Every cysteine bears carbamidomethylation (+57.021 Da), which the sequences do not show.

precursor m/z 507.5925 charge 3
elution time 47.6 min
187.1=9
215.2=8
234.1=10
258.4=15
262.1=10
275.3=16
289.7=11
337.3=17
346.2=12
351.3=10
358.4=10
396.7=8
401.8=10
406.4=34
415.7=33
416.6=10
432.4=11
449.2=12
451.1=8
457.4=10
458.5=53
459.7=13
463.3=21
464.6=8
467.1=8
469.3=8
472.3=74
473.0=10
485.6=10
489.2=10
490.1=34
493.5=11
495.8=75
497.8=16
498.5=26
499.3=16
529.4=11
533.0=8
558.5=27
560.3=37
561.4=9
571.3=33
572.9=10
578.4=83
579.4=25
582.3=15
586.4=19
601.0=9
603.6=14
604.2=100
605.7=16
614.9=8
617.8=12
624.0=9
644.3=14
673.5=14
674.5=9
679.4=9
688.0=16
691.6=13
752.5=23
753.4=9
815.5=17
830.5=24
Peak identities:
275.3 y2+
351.3 b6++
406.4 y3+
415.7 b7++
457.4 b4+
472.3 b8++
533.0 y9++
558.5 b10++ or a5+
560.3 y5-H2O+
578.4 y5+
579.4 y5+ 13C
586.4 b5+
614.9 b11-H2O++
624.0 b11++
688.0 b12++
830.5 b7+
Hits:
  SKQLEDELATMQK (high, 99%)
Modified residues: none; Formula: C63H109N17O24S; Calculated mass: 1519.7552 Da; Precursor error: +0.3 ppm; Explained intensity: 35%; Bond coverage: 8 of 12; Organism: Mus musculus; Precursor neutral mass: 1519.756 Da; Order not fixed by the main ion series: S1-L4, A9-T10

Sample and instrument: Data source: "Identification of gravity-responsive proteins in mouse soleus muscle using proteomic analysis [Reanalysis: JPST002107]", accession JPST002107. This one is from Mus musculus. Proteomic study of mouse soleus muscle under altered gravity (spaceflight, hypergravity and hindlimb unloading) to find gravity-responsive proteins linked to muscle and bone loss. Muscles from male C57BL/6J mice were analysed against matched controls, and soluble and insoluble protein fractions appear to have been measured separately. The sample: strain: C57BL/6J; material: soleus muscle; treatment: hypergravity. Cleavage enzyme: trypsin. MS instrument: LTQ Orbitrap Elite. The fragment scans are low resolution (about ±0.5 m/z).